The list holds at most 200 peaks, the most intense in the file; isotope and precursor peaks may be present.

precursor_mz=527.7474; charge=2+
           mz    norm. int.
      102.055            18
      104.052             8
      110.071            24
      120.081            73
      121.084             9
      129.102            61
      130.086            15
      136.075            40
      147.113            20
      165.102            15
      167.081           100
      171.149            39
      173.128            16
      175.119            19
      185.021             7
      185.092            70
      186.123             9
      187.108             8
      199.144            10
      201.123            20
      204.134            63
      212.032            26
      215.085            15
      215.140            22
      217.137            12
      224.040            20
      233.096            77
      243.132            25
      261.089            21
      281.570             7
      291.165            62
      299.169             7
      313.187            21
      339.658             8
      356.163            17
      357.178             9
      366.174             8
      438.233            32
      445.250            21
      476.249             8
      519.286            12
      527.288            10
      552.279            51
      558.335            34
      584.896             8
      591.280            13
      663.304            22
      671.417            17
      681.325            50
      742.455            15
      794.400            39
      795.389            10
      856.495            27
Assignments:
| m/z | ion |
|---|---|
| 233.096 | a2 |
| 120.081 | immonium F |
| 204.134 | y2 |
| 291.165 | y3 |
| 129.102 | y1-H2O |
| 552.279 | y5 |
| 681.325 | y6 |
| 794.400 | y7 |
| 438.233 | y4 |
| 243.132 | internal-LE |
| 215.140 | internal-LE-CO |
| 663.304 | y6-H2O |
| 261.089 | b2 |
| 147.113 | y1 |
| 102.055 | a1 |
| 356.163 | b3-H2O |
| 130.086 | y1-NH3 |
| 121.084 | immonium F iso1 |
| 357.178 | internal-LEN |
| 186.123 | y2-H2O |
| 187.108 | y2-NH3 |
| 104.052 | immonium M |
Leading candidate: EMLENFSGK 0.99
Intensity explained: 52%
Cleavages seen: 7 of 8
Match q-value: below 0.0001
Source protein: Flotillin-like protein FloT (floT, O32076)
Location: 477-485
Organism: Bacillus subtilis
Measured neutral mass: 1053.480 Da
Order not fixed by the main ion series: E1-M2

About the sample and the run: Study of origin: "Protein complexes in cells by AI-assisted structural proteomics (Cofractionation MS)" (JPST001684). organism=Bacillus subtilis subsp. subtilis str. 168. Sample details: strain: 168. Digested with trypsin. MS/MS acquired on Q Exactive.